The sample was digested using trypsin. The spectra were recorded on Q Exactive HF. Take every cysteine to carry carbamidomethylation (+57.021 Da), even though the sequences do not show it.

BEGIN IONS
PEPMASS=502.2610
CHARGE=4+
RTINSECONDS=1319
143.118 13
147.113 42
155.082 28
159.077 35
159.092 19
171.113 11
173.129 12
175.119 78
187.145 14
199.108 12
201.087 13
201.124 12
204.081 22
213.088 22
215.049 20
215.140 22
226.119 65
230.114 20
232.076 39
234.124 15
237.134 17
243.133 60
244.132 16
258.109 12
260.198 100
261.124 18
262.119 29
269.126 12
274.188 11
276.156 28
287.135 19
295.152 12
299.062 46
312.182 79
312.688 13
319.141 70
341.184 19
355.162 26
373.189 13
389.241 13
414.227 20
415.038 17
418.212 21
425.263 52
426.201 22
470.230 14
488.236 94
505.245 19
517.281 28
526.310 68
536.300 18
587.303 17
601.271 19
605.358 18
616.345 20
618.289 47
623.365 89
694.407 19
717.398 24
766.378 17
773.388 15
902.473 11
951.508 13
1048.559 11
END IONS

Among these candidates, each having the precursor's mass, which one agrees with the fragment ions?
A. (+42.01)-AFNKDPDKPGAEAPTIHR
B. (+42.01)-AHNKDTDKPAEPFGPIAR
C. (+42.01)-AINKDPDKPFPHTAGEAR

Pick A, (+42.01)-AFNKDPDKPGAEAPTIHR. Matched b and y ions: 10 for A, 2 for B and 2 for C.

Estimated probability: 99%
What each peak is: y5 at 623.37, y2 at 312.18, y1 at 175.12, y4 at 526.31, int. PGA at 226.12, b4-H2O(2+) at 243.13, y3 at 425.26, b5 at 618.29, int. PGAE at 355.16, int. PGAEA at 426.20, int. KDP at 341.18, b5-NH3 at 601.27, y6 at 694.41, int. FNKD at 505.25, y5-H2O at 605.36, b2 at 261.12, y9 at 951.51, y2-NH3 at 295.15, int. GAE at 258.11, y10 at 1048.56